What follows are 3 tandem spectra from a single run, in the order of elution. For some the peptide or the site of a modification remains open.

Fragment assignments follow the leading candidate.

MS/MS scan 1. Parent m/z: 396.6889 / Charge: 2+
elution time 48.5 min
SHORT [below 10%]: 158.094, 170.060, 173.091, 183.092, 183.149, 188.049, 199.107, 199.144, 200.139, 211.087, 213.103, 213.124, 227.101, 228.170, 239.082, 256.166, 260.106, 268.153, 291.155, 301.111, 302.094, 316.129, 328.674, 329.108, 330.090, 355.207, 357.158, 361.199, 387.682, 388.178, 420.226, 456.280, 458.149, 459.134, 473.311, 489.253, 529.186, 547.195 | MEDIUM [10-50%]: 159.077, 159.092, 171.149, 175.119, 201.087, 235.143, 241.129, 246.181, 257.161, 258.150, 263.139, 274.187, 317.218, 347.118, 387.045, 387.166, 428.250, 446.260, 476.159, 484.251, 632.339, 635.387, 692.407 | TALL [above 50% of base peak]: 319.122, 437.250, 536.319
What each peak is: none
Assignment: no peptide assigned

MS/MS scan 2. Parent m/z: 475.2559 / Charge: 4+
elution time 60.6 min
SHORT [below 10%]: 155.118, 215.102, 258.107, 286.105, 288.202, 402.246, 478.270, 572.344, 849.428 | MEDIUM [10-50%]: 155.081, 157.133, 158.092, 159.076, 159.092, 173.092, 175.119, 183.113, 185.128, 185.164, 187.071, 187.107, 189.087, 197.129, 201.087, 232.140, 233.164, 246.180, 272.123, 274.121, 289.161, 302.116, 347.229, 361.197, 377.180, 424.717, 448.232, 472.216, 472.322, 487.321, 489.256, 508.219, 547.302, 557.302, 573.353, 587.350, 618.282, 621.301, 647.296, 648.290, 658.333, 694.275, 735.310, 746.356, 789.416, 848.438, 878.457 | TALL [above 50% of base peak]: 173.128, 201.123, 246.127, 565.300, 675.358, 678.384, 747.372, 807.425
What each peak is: none
Assignment: unidentified

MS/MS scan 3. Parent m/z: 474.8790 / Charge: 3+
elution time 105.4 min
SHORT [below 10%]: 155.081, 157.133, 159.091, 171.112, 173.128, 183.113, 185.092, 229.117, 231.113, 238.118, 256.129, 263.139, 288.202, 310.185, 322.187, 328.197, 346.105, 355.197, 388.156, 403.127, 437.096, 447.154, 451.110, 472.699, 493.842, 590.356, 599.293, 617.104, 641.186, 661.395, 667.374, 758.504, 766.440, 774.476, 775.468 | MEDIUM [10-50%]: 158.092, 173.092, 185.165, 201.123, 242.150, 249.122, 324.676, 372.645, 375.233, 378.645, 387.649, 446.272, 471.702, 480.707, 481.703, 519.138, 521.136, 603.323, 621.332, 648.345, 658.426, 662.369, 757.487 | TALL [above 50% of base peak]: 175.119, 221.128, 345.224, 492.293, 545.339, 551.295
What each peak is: none
Assignment: not identified
Seems to contain ions of: AGIAPSAVVLVATVR [z=3] - 175.119 (y1), 242.150 (b3), 375.233 (y3), 446.272 (y4), 545.339 (y5), 658.426 (y6), 667.374 (b8)

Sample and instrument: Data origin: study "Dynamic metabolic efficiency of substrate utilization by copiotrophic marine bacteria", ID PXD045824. Organisms in this study: Alteromonas macleodii and Ruegeria pomeroyi DSS-3. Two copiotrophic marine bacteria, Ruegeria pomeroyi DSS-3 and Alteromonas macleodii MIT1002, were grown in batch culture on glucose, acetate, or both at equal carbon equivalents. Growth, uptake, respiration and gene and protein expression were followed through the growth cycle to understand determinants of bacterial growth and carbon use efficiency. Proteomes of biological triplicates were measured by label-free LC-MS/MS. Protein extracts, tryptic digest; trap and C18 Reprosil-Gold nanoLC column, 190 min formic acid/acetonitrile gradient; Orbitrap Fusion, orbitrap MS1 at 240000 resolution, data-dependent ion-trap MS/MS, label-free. Sample details: strain: DSS-3; material: cells; medium: acetate. Digestion of the proteins employed trypsin. Mass spectrometer used: Orbitrap Fusion.